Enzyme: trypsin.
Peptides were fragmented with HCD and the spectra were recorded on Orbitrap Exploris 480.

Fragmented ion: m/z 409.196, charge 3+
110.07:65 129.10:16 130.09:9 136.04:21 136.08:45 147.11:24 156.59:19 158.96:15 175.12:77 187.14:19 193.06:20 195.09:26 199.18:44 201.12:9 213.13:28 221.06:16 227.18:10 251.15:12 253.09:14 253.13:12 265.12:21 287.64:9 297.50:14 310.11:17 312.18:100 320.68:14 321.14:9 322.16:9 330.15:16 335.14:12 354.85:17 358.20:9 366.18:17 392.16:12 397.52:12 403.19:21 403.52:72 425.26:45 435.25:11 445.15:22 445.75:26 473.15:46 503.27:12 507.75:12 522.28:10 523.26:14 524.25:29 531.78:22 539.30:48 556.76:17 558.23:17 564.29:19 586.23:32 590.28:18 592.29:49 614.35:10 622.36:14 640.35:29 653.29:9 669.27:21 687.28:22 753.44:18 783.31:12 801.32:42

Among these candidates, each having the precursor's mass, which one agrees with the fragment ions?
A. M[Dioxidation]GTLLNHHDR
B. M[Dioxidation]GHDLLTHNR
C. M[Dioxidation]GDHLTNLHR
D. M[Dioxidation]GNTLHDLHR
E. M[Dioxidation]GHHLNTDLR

Option C, M[Dioxidation]GDHLTNLHR.

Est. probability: 0.90
Peak identities:
110.07,immonium H
136.04,a1
156.59,y2^2+
175.12,y1
193.06,a2
213.13,y3^2+
221.06,b2
251.15,int HL
253.09,int DH
297.50,y7^3+
310.11,int GDH
312.18,y2
320.68,y5^2+
335.14,b6-H2O^2+
354.85,y9^3+
366.18,int DHL
392.16,b7-H2O^2+
403.19,prec-H2O^3+
403.52,prec-NH3^3+
425.26,y3
445.15,a4
445.75,y7^2+
473.15,b4
503.27,y8^2+
522.28,y4-NH3
523.26,y9-NH3^2+
531.78,y9^2+
539.30,y4
558.23,a5
586.23,b5
640.35,y5
669.27,b6-H2O
687.28,b6
753.44,y6
783.31,b7-H2O
801.32,b7